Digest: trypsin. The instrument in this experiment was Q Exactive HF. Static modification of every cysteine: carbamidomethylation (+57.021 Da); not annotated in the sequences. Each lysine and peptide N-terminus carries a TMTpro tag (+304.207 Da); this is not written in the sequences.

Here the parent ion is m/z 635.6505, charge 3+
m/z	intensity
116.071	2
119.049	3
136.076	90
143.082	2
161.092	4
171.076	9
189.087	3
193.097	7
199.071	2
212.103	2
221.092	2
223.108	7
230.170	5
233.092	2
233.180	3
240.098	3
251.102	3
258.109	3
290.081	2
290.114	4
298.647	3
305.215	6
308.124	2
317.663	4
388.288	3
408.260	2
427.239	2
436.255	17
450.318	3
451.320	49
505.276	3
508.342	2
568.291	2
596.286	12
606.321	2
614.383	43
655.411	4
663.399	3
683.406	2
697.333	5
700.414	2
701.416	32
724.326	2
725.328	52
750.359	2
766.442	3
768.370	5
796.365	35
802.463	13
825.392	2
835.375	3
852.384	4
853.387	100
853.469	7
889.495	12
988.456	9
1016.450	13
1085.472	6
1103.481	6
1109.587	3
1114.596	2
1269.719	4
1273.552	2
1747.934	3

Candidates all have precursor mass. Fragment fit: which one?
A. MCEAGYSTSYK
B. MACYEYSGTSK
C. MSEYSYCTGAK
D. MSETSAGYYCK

Candidate A: MCEAGYSTSYK.

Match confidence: firm, 99%
Annotated peaks:
mz,ion
136.076,immonium Y
161.092,internal-ST-CO
171.076,internal-ST-H2O
189.087,internal-ST
193.097,internal-GY-CO
221.092,internal-GY
223.108,internal-YS-CO
233.092,internal-YS-H2O
240.098,internal-EAG-H2O
251.102,internal-YS
258.109,internal-EAG
290.081,internal-CE
290.114,internal-GYS-H2O
305.215,intact tag
308.124,internal-GYS
408.260,a(1)
436.255,b(1)
451.320,y(1)
568.291,a(2)
596.286,b(2)
614.383,y(2)
683.406,y(3)-H2O
697.333,a(3)
701.416,y(3)
725.328,b(3)
768.370,a(4)
796.365,b(4)
802.463,y(4)
825.392,a(5)
835.375,b(5)-H2O
853.387,b(5)
889.495,y(5)
988.456,a(6)
1016.450,b(6)
1085.472,b(7)-H2O
1103.481,b(7)
1109.587,y(7)
1273.552,b(9)-H2O